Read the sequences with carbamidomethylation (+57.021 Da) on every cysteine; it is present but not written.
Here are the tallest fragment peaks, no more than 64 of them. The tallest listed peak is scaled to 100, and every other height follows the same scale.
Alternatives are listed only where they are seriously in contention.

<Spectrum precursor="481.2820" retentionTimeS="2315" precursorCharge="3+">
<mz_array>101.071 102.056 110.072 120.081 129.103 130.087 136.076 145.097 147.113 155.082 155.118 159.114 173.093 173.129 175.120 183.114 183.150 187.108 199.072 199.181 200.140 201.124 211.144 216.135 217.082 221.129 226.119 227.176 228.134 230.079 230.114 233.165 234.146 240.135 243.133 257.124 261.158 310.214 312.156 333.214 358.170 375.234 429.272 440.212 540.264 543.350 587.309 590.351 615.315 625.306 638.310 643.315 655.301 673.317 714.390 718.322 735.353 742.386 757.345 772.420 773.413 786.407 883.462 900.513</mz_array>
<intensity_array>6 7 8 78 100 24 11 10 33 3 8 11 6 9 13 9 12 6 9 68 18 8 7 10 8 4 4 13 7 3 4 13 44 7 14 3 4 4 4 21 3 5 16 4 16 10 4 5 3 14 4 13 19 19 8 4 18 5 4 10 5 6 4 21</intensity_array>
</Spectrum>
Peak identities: 147.11 y(1) +K; 234.15 y(2) +S; 333.21 y(3) +V; 543.35 y(5) +PI; 772.42 y(7) +DN; 900.51 y(8) +K; 227.18 b(2) +LL; 129.10 y(1)-H2O; 130.09 y(1)-NH3; 216.14 y(2)-H2O; 429.27 y(4)-NH3; 199.18 a(2); 310.21 internal PIV; 358.17 internal KDN; 440.21 internal DNPI; 102.06 immonium E
Call: LLESVKDNPIVSK
Confidence: high
Not ruled out: none in contention
PTMs: none
Theoretical neutral mass: 1440.8188 Da
Bond coverage: 7 of 12
Observed mass: 1440.824 Da
Order not fixed by the main ion series: E3-V5, D7-N8, P9-I10

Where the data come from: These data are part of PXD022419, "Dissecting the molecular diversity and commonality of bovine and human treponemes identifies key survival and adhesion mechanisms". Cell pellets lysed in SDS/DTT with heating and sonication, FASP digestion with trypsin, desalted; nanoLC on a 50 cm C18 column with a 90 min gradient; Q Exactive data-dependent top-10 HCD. The sample: material: cell pellet. The proteins had been digested by trypsin. MS instrument: Q Exactive.